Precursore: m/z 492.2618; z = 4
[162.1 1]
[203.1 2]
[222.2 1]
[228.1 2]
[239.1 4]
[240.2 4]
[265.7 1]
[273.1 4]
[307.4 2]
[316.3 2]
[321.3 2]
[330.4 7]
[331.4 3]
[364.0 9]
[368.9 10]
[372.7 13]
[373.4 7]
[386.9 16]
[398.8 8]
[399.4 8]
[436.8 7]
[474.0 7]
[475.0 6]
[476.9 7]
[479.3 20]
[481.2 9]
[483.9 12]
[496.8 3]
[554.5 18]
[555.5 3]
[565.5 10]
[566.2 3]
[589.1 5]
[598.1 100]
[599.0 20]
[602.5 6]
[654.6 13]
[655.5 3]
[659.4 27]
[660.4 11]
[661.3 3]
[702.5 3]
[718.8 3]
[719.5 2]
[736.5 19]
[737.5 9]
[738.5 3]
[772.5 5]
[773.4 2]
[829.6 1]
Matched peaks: y6 (736.5), y6 2+ (368.9), y8 2+ (496.8), y9 2+ (554.5), y10 2+ (598.1), y11 2+ (654.6), y14 3+ (565.5), b2 (273.1), b5 (659.4), b5 2+ (330.4), b6 (772.5), b6 2+ (386.9), b12 3+ (481.2), a3 (373.4), b5 isotope (660.4), y6 isotope (737.5), b6 isotope (773.4)
Possible identities: {"[Carbamidomethyl]-SQKEEISDQKPIEHIK": 0.55, "SQKE[Carbamidomethyl]EISDQKPIEHIK": 0.10}
Precursor neutral mass: 1965.018 Da

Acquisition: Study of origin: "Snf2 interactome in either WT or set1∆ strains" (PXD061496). Sample: Saccharomyces cerevisiae. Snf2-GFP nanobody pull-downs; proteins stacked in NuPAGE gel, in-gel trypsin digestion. Conditions of this sample: material: Snf2-GFP affinity purification; extract: GFP nanobody pull-down, in-gel trypsin digest. The proteins had been digested by trypsin. The data come from Orbitrap Fusion. Low-resolution MS/MS; allow 0.5 m/z on fragment masses.